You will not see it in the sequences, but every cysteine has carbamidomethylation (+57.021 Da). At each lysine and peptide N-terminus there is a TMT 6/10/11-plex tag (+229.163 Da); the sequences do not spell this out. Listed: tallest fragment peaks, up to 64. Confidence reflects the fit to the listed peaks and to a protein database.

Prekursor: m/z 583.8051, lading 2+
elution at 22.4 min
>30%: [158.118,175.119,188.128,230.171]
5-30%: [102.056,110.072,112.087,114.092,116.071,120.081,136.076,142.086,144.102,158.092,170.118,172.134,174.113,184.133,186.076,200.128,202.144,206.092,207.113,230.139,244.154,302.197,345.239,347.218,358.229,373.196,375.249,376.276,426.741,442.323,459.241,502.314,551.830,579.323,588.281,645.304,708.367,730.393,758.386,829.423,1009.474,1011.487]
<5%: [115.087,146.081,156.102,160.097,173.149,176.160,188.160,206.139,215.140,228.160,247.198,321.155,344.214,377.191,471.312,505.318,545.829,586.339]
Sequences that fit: {"NDEGIAYR": 0.99}
Elemental formula: C47[13C]4H80N13[15N]O17 | Precursor mass error: +2.2 ppm | Share of listed intensity explained: 35% | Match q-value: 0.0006 | Protein match: Peroxiredoxin-2 (Prdx2, Q61171) | Protein positions: 120-127
Interpreted peaks: 175.119 is y1; 579.323 is y5; 708.367 is y6; 344.214 is b1; 459.241 is b2; 588.281 is b3; 645.304 is b4; 758.386 is b5; 829.423 is b6; 158.092 is y1-NH3; 321.155 is y2-NH3; 730.393 is a5; 102.056 is imm E; 112.087 is imm R-NH3; 136.076 is imm Y; 230.171 is tag ion

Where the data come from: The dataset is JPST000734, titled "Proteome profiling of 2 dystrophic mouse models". This sample is of Mus musculus origin. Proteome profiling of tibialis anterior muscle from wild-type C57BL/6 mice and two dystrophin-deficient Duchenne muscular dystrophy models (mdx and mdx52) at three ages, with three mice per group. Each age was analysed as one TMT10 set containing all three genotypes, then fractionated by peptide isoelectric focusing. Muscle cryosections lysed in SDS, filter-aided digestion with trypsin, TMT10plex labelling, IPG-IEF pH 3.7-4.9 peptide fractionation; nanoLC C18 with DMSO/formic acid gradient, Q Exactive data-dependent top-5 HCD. Sample details: strain: C57BL/6 background; material: tibialis anterior muscle; health: mixed: healthy and Duchenne muscular dystrophy models; time: 80 weeks of age; multiplexed genotypes: wild type, mdx, mdx52 (3 mice each); fraction: IEF fraction 44. Proteolysis: trypsin. Instrument used: Q Exactive. Fragmentation used: HCD.